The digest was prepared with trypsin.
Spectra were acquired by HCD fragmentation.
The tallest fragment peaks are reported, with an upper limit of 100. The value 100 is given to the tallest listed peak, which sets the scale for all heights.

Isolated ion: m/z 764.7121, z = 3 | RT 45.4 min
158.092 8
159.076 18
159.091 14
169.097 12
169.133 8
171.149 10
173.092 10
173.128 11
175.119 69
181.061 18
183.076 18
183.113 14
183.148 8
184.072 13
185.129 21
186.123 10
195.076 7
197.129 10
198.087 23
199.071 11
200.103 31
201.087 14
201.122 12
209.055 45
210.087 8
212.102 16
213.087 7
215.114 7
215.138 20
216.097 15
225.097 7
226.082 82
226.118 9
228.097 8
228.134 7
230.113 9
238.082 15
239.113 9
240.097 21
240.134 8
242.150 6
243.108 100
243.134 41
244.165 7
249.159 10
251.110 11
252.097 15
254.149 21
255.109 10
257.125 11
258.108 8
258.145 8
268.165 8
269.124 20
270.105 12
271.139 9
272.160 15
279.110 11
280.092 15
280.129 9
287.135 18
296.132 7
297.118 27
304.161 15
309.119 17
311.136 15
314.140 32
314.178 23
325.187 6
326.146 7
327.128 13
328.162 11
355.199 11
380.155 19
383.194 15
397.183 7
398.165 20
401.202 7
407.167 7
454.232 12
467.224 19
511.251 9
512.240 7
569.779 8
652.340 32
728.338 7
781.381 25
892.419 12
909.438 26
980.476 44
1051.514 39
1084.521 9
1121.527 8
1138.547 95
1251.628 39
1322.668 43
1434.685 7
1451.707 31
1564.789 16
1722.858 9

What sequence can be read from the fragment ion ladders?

The precursor has m/z 764.7121 and charge 3+, which gives a neutral mass of 2291.114 Da.

The y-ion series, read from the C-terminus, with a start of 19.018 (water plus a proton):
y1 175.119: +156.101 = R
y2 304.161: +129.042 = E
y3 467.224: +163.063 = Y
y4 652.340: +185.116 = K(+57.02)
y5 781.381: +129.041 = E
y6 909.438: +128.057 = Q
y7 980.476: +71.038 = A
y8 1051.514: +71.038 = A
y9 1138.547: +87.033 = S
y10 1251.628: +113.081 = L/I
y11 1322.668: +71.040 = A
y12 1451.707: +129.039 = E
y13 1564.789: +113.082 = L/I
y15 1722.858: +158.069 = a mass that would fit A + S, or G + T
From the final y ion to the whole peptide (MH+): 569.26 = an unresolved gap

Sequence with mass gaps: {569.26}{158.069}LEALSAAQEK[Carbamidomethyl]YER. L stands for leucine or isoleucine, which have the same mass.

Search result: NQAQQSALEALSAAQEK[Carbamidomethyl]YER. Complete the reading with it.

The gap of 569.26 is NQAQQ, calculated 569.256.
The gap of 158.069 is SA, calculated 158.069.
Its calculated mass is 2291.114 Da, and the precursor gives 2291.114.

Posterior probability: 0.90
Peaks accounted for: {"b2+": 243.108, "y9+": 1138.547, "b2-NH3+": 226.082, "y1+": 175.119, "y7+": 980.476, "y11+": 1322.668, "internal LE": 243.134, "y8+": 1051.514, "y10+": 1251.628, "y4+": 652.340, "y12+": 1451.707, "internal QA": 200.103, "b3-NH3+": 297.118, "y6+": 909.438, "y5+": 781.381, "internal QS-H2O": 198.087, "internal SAL-H2O": 254.149, "internal QE-H2O": 240.097, "internal AL": 185.129, "internal LE-CO": 215.138, "y3+": 467.224, "y2-NH3+": 287.135, "internal EA-H2O": 183.076, "internal SA": 159.076, "y13+": 1564.789, "internal SAA-H2O": 212.102, "y2+": 304.161, "internal SAL": 272.160, "internal QS": 216.097, "internal LS-H2O": 183.113, "internal EA": 201.087, "internal LS": 201.122, "y6-NH3+": 892.419, "internal QQ": 257.125, "internal LS-CO": 173.128, "internal QAQ": 328.162, "internal EA-CO": 173.092, "internal SAA": 230.113, "y15+": 1722.858, "internal AAQ": 271.139, "y9-NH3+": 1121.527, "y1-NH3+": 158.092, "internal QE": 258.108, "y9++": 569.779, "b3-H2O+": 296.132, "y12-NH3+": 1434.685, "b2-H2O+": 225.097, "a2+": 215.114, "internal SALE": 401.202}